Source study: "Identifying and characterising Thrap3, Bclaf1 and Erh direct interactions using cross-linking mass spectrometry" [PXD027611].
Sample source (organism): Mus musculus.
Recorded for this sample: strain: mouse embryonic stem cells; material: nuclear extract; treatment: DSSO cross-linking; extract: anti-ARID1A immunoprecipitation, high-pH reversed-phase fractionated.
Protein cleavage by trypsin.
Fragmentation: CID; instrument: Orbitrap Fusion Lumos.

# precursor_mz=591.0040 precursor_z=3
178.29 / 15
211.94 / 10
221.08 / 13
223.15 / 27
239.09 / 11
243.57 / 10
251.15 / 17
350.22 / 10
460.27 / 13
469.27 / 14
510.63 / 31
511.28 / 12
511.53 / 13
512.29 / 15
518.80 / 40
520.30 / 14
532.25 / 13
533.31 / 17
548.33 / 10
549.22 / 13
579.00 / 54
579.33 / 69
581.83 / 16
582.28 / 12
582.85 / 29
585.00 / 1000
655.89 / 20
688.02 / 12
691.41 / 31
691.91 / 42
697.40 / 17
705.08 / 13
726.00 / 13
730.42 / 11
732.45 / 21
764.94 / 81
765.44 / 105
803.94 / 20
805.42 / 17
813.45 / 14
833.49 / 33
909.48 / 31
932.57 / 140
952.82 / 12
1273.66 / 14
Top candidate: ELFAQHIVTIVHHVK (confidence 0.99)
Modified residues: none; Molecular formula: C83H131N23O20; Explained intensity: 74%; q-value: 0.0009
Assignments:
223.15,int. HI-CO
251.15,int. HI
350.22,int. HIV
520.30,y4
582.85,y10-H2O²⁺
585.00,prec-H2O³⁺
655.89,y11²⁺
691.41,y12²⁺
691.91,y12²⁺ 13C
732.45,y6
764.94,y13²⁺
765.44,y13²⁺ 13C
803.94,b14-H2O²⁺
833.49,y7
932.57,y8